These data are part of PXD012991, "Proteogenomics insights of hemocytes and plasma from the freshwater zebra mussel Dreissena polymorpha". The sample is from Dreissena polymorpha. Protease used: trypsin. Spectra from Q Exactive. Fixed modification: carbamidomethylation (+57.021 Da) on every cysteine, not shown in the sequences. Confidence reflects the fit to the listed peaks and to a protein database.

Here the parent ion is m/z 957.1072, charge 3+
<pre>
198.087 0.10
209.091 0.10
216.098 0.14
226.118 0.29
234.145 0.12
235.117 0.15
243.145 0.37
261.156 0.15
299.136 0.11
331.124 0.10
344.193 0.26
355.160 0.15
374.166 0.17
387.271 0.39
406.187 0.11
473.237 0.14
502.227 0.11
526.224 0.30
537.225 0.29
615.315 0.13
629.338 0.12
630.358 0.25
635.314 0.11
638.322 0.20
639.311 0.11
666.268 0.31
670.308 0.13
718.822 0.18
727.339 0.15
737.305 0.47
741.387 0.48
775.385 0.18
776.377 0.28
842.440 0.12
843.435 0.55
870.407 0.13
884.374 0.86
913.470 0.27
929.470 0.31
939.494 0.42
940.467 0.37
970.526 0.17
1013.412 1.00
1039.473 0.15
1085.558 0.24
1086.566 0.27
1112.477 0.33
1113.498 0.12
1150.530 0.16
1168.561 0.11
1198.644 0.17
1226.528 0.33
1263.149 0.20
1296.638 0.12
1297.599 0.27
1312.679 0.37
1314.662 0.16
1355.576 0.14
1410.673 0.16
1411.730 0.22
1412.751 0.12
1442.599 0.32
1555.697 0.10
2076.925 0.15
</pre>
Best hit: QSGAQAIHPGYGFLSENVEFAEMCAR, probability 0.99
Chemical formula: C124H185N35O40S2; Observed mass: 2868.300 Da; Residues whose order the peaks leave open: Q1-S2, G3-H8, P9-F13, C24-R26
Interpreted peaks:
  406.187 y3
  537.225 y4
  666.268 y5
  737.305 y6
  884.374 y7
  1013.412 y8
  1112.477 y9
  1226.528 y10
  1355.576 y11
  1442.599 y12
  1555.697 y13
  2076.925 y18
  216.098 b2
  198.087 b2-H2O
  526.224 b6-NH3
  638.322 b7-H2O
  639.311 b7-NH3
  775.385 b8-H2O
  776.377 b8-NH3
  1150.530 b12-NH3
  1297.599 b13-NH3
  1410.673 b14-NH3
  870.407 b17-H2O++
  235.117 int. HP
  331.124 int. SEN
  635.314 int. PGYGFL